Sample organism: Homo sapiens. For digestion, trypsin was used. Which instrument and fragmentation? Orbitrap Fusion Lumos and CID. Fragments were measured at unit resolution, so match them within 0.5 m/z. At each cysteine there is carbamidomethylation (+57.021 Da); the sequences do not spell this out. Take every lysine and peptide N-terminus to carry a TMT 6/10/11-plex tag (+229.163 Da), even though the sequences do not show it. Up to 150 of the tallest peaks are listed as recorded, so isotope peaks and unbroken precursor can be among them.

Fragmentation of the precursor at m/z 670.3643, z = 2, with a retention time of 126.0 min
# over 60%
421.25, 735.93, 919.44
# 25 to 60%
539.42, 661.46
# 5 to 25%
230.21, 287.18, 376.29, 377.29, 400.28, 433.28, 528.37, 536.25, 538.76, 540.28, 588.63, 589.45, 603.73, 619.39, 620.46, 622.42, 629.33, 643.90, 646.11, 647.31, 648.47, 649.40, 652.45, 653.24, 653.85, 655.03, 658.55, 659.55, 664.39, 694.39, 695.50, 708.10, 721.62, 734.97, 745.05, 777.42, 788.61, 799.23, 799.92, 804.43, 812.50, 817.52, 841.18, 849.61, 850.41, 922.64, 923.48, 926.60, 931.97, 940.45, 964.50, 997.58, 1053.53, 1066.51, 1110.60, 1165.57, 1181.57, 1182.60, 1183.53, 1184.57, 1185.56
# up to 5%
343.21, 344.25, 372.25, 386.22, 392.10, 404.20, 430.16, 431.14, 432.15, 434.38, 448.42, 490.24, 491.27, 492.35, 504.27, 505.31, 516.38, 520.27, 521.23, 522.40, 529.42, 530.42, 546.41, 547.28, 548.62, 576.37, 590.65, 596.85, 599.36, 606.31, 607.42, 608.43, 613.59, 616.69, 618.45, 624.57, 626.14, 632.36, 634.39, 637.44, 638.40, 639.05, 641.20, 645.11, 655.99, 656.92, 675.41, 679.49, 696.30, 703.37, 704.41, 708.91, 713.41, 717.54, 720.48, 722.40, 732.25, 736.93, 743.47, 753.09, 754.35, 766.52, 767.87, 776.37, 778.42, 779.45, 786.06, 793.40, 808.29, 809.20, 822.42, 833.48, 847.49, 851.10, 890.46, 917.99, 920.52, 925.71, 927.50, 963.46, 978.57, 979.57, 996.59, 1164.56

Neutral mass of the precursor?
It is 1338.714 Da, since (m/z − 1.00728) × 2 gives that value.

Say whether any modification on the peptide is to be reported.
No reportable modification.

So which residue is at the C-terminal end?
That is arginine (R).

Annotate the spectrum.
421.25 y3 +FVR; 536.25 y4 +D; 812.50 y6 +FE; 940.45 y7 +Q; 1053.53 y8 +I; 287.18 b1 +G; 400.28 b2 +I; 528.37 b3 +Q; 675.41 b4 +F; 804.43 b5 +E; 919.44 b6 +D; 1066.51 b7 +F; 1165.57 b8 +V; 404.20 y3-NH3; 647.31 y5-H2O; 372.25 a2; 661.46 p-H2O 2+; 529.42 b3 13C; 648.47 y5-H2O 13C; 920.52 b6 13C

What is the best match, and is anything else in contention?
GIQFEDFVR, probability 99%

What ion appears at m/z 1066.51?
m/z 1066.51: b7, the first 7 residues (GIQFEDF), charge 1+.